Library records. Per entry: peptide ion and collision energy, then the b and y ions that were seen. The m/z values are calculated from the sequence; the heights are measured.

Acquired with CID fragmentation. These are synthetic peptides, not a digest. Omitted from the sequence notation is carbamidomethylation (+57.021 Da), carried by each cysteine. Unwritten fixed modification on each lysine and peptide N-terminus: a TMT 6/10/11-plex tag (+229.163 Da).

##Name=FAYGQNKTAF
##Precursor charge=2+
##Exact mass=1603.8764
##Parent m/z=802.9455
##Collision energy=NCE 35
377.239 Th / 33 b1
448.276 Th / 43 b2
611.339 Th / 35 b3
634.364 Th / 51 b7++
668.361 Th / 14 b4
684.887 Th / 79 b8++
695.429 Th / 12 y4
720.406 Th / 100 b9++
796.419 Th / 5 b5
809.472 Th / 11 y5
910.462 Th / 12 b6
937.530 Th / 9 y6
994.552 Th / 63 y7
1157.615 Th / 50 y8
1228.652 Th / 58 y9
1267.720 Th / 2 b7
$$$$

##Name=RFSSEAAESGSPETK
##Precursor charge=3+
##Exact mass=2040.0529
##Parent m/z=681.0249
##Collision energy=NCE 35
352.213 Th / 21 y4++
376.276 Th / 10 y1
386.271 Th / 3 b1
395.729 Th / 3 y5++
418.727 Th / 13 b5++
454.245 Th / 5 b6++
477.323 Th / 39 y2
489.764 Th / 11 b7++
554.285 Th / 40 b8++
597.801 Th / 21 b9++
603.314 Th / 1 y10++
606.366 Th / 17 y3
626.312 Th / 43 b10++
667.836 Th / 1 y11++
669.828 Th / 74 b11++
703.419 Th / 100 y4
718.354 Th / 3 b12++
782.876 Th / 18 b13++
790.451 Th / 12 y5
833.400 Th / 7 b14++
836.446 Th / 4 b5
847.472 Th / 16 y6
907.484 Th / 5 b6
934.504 Th / 20 y7
978.521 Th / 7 b7
1063.547 Th / 3 y8
1107.563 Th / 9 b8
1194.595 Th / 3 b9
1205.621 Th / 2 y10
1251.617 Th / 5 b10
1338.649 Th / 12 b11
$$$$

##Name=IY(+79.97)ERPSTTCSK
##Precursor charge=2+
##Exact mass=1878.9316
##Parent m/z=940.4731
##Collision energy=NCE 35
343.254 Th / 14 b1
376.276 Th / 84 y1
413.221 Th / 4 y5++
463.308 Th / 25 y2
505.263 Th / 8 y7++
528.260 Th / 11 b6++
578.784 Th / 3 b7++
583.313 Th / 6 y8++
586.284 Th / 19 b2
623.338 Th / 27 y3
629.308 Th / 7 b8++
647.835 Th / 11 y9++
709.323 Th / 6 b9++
715.327 Th / 51 b3
724.386 Th / 40 y4
769.350 Th / 44 y10++
825.434 Th / 62 y5
871.428 Th / 87 b4
912.466 Th / 37 y6
968.480 Th / 1 b5
1009.519 Th / 100 y7
1055.512 Th / 10 b6
1156.560 Th / 3 b7
1165.620 Th / 52 y8
1257.608 Th / 3 b8
1294.662 Th / 11 y9
1417.638 Th / 11 b9
1504.670 Th / 9 b10
1537.692 Th / 18 y10
$$$$

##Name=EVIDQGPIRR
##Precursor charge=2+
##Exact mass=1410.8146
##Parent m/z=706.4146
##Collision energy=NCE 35
331.220 Th / 1 y2
359.213 Th / 4 b1
363.722 Th / 1 y6++
458.281 Th / 4 b2
527.312 Th / 5 y9++
541.357 Th / 1 y4
571.365 Th / 5 b3
598.378 Th / 2 y5
619.359 Th / 10 b9++
686.392 Th / 100 b4
726.437 Th / 50 y6
814.451 Th / 2 b5
841.464 Th / 2 y7
871.472 Th / 1 b6
954.548 Th / 1 y8
1053.616 Th / 2 y9
1081.609 Th / 1 b8
1237.710 Th / 19 b9
$$$$

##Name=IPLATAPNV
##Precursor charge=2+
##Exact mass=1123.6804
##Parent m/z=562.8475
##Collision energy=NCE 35
232.129 Th / 2 y2
329.182 Th / 80 y3
343.254 Th / 6 b1
400.219 Th / 11 y4
501.267 Th / 5 y5
553.391 Th / 20 b3
572.304 Th / 1 y6
624.428 Th / 8 b4
725.476 Th / 14 b5
782.441 Th / 6 y8
796.513 Th / 100 b6
$$$$

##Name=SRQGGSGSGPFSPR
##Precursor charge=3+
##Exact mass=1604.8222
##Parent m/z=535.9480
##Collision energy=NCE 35
175.119 Th / 7 y1
237.155 Th / 10 b2++
253.640 Th / 2 y4++
272.172 Th / 15 y2
301.185 Th / 5 b3++
302.166 Th / 15 y5++
317.202 Th / 1 b1
329.695 Th / 2 b4++
330.677 Th / 5 y6++
358.206 Th / 5 b5++
359.204 Th / 17 y3
374.193 Th / 1 y7++
401.722 Th / 6 b6++
402.704 Th / 1 y8++
430.233 Th / 6 b7++
473.303 Th / 15 b2
474.730 Th / 4 y10++
502.260 Th / 32 b9++
503.241 Th / 15 y11++
506.272 Th / 18 y4
550.786 Th / 17 b10++
567.270 Th / 2 y12++
601.362 Th / 2 b3
603.325 Th / 31 y5
624.320 Th / 68 b11++
645.321 Th / 6 y13++
658.383 Th / 21 b4
660.346 Th / 32 y6
667.836 Th / 100 b12++
715.405 Th / 5 b5
716.363 Th / 30 b13++
747.378 Th / 14 y7
804.400 Th / 14 y8
891.432 Th / 5 y9
946.490 Th / 2 b8
948.453 Th / 2 y10
1003.512 Th / 5 b9
1005.475 Th / 5 y11
1133.533 Th / 4 y12
$$$$

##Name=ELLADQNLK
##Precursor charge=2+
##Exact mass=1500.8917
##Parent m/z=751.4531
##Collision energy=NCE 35
359.213 Th / 31 b1
376.276 Th / 27 y1
472.297 Th / 37 b2
489.360 Th / 14 y2
572.350 Th / 1 y8++
585.381 Th / 48 b3
603.403 Th / 14 y3
656.418 Th / 29 b4
731.461 Th / 90 y4
771.445 Th / 100 b5
846.488 Th / 30 y5
899.504 Th / 13 b6
917.525 Th / 53 y6
1013.547 Th / 15 b7
1030.609 Th / 32 y7
1126.631 Th / 20 b8
1143.693 Th / 29 y8
$$$$

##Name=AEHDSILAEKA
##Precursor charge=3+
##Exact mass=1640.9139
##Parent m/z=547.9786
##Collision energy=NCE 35
301.207 Th / 3 b1
341.672 Th / 15 b4++
380.742 Th / 6 y5++
385.188 Th / 39 b5++
430.250 Th / 3 b2
437.284 Th / 6 y6++
441.730 Th / 91 b6++
447.313 Th / 36 y2
480.800 Th / 27 y7++
498.272 Th / 91 b7++
533.790 Th / 100 b8++
538.313 Th / 42 y8++
567.309 Th / 3 b3
576.355 Th / 48 y3
598.311 Th / 33 b9++
606.843 Th / 6 y9++
647.393 Th / 70 y4
671.364 Th / 9 y10++
682.336 Th / 3 b4
760.477 Th / 33 y5
769.368 Th / 3 b5
882.452 Th / 6 b6
$$$$